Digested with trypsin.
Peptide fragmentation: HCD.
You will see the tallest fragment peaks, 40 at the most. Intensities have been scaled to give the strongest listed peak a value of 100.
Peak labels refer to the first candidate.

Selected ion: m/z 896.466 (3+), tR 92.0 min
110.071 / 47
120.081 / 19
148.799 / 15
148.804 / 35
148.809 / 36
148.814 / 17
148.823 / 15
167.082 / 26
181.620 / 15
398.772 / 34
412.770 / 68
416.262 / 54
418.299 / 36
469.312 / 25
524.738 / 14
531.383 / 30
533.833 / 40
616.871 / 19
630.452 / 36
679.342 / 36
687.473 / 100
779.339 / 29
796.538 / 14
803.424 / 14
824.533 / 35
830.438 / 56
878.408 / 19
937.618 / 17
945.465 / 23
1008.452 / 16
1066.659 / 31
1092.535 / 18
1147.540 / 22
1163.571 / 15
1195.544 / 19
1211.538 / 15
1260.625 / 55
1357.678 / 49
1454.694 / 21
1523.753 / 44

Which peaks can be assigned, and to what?
110.071 Imm-H
120.081 Imm-F
412.770 b5(2+)
416.262 y3
418.299 b1
469.312 b6(2+)
531.383 b2
533.833 b7(2+)
616.871 b9-H3PO4(2+)
630.452 b3
679.342 y12(2+)
687.473 b4
796.538 a5
824.533 b5
830.438 y7
937.618 b6
945.465 y8
1066.659 b7
1092.535 y9
1163.571 y10
1260.625 y11
1357.678 y12
1523.753 y14-H3PO4

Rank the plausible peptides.
#1 [+304.2071]-ILVGHLEPS[+79.9663]PPAFDGELDLQR [99%]

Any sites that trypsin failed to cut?
Missed sites: 0.

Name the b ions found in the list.
b1, b2, b3, b4, b5, b6 and b7.